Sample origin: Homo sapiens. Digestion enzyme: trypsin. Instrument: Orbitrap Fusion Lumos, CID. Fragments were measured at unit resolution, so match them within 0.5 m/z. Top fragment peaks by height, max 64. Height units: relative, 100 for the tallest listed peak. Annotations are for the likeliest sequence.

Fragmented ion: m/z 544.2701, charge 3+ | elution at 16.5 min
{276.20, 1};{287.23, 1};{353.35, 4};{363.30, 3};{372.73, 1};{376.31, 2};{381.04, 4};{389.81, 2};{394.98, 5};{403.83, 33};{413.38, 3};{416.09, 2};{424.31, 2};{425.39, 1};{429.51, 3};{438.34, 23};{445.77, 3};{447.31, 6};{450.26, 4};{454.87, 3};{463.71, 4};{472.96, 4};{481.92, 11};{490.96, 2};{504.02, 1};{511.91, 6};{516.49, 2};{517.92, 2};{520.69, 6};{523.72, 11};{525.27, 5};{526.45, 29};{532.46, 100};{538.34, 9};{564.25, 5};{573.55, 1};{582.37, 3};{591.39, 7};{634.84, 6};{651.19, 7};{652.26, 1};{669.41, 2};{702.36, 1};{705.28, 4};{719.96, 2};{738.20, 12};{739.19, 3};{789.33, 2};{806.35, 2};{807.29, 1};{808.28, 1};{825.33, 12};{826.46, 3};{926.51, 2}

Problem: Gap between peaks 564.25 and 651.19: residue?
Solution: Observed 86.94, residue mass 87.03, matched to serine (S).

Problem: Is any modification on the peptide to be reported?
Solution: Yes; a TMTpro tag on the N-terminus.

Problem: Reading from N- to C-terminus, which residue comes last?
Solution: Arginine, written R.

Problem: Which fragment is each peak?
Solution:
* 363.30 = y3
* 450.26 = y4
* 564.25 = y5
* 651.19 = y6
* 738.20 = y7
* 825.33 = y8
* 413.38 = y8²⁺
* 463.71 = y9²⁺
* 520.69 = y10²⁺
* 705.28 = b4
* 806.35 = b5
* 403.83 = b5²⁺
* 447.31 = b6²⁺
* 634.84 = b10²⁺
* 789.33 = b5-NH3
* 438.34 = b6-H2O²⁺
* 481.92 = b7-H2O²⁺
* 538.34 = prec-H2O³⁺
* 652.26 = y6 13C
* 739.19 = y7 13C
* 807.29 = b5 13C
* 826.46 = y8 13C

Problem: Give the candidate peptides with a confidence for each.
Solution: (tmtpro)-ASQNTSSSNSSTR - 0.99